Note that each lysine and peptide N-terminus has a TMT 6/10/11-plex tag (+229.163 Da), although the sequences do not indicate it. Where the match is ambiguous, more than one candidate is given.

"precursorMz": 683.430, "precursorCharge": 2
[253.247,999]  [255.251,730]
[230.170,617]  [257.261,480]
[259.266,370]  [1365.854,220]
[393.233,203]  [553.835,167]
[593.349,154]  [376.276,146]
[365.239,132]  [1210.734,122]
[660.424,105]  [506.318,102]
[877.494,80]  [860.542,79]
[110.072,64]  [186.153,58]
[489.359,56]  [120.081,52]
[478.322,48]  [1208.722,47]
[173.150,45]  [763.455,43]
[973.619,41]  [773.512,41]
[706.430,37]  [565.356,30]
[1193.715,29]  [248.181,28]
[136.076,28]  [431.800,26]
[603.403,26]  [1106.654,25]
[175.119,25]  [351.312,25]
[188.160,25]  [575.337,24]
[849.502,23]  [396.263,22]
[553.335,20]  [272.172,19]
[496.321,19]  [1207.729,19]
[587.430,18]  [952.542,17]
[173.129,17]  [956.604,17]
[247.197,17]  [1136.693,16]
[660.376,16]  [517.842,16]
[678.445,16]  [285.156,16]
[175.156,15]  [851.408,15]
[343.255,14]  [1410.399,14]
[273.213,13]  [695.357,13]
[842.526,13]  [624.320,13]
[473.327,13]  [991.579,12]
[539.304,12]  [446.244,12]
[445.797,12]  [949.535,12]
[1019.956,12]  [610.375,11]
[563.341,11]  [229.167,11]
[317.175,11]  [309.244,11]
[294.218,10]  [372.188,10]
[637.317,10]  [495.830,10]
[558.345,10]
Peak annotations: 136.076 imm Y | 230.170 tag ion | 285.156 int LGN | 365.239 a(1) | 372.188 int SLGN | 376.276 y(1) | 393.233 b(1) | 478.322 a(2) | 489.359 y(2) | 506.318 b(2) | 565.356 a(3) | 575.337 b(3)-H2O | 593.349 b(3) | 603.403 y(3) | 660.424 y(4) | 706.430 b(4) | 763.455 b(5) | 773.512 y(5) | 842.526 y(6)-H2O | 849.502 a(6) | 860.542 y(6) | 877.494 b(6) | 956.604 y(7)-NH3 | 973.619 y(7) | 1365.854 p
Call: YLSLGNLK (prob. 0.99)
Modifications: only the fixed ones
Elemental formula: C58[13C]8H110N12[15N]2O16
Calculated monoisotopic mass: 1364.8433 Da
Residues whose order the peaks leave open: none

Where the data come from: organism=Lathyrus oleraceus subsp. oleraceus. The sample: material: seed protein isolate. The proteins were cleaved with trypsin. The instrument in this experiment was Q Exactive.